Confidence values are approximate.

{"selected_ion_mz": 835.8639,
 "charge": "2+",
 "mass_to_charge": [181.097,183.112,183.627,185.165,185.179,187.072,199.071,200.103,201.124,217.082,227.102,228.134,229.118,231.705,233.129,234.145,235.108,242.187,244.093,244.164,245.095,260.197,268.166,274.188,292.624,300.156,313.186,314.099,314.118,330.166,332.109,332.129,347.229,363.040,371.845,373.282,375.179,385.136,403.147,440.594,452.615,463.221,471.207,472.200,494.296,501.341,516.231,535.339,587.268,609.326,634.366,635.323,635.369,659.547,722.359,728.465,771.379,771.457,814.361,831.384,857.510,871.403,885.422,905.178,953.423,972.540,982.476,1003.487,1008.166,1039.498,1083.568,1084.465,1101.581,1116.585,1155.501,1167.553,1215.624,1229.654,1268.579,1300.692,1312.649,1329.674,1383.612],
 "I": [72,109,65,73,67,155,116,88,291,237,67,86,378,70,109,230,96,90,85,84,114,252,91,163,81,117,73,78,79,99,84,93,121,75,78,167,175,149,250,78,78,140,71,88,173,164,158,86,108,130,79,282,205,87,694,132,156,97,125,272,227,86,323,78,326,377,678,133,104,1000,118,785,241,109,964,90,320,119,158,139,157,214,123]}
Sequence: ADTDLAMNDDDFLSK (prob. 0.99)
Formula: C69H107N17O29S; Monoisotopic mass: 1669.7141 Da; Precursor error: -0.5 ppm; Explained intensity: 29%; Backbone bonds with an ion: 10 of 14; Measured neutral mass: 1669.713 Da
Annotated peaks: 187.072 b2, 234.145 y2, 300.156 int. DLA, 314.099 int. DTD-18, 330.166 int. TDL, 332.109 int. DTD, 347.229 y3, 385.136 b4-18, 403.147 b4, 463.221 int. DFLS, 494.296 y4, 516.231 b5, 587.268 b6, 609.326 y5, 953.423 y8, 1084.465 y9, 1155.501 y10, 1268.579 y11, 1383.612 y12

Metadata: Organism: Saccharomyces cerevisiae. The study asks whether structural motifs in yeast nucleoporins drive co-translational assembly of nuclear pore subcomplexes. Quantitative mass spectrometry of StrepII-tagged Nsp1 pull-downs compared complex composition between Nup57 wild-type and Nup57 mutant strains (alpha-beta domain deletion and CCS1 chimeras with Nup82). Conditions of this sample: material: affinity pull-down eluate. Digestion of the proteins employed trypsin. Mass spectrometer used: Orbitrap Fusion Lumos. The peak lists were processed by MaxQuant, which moves fragments of known charge to their 1+ m/z.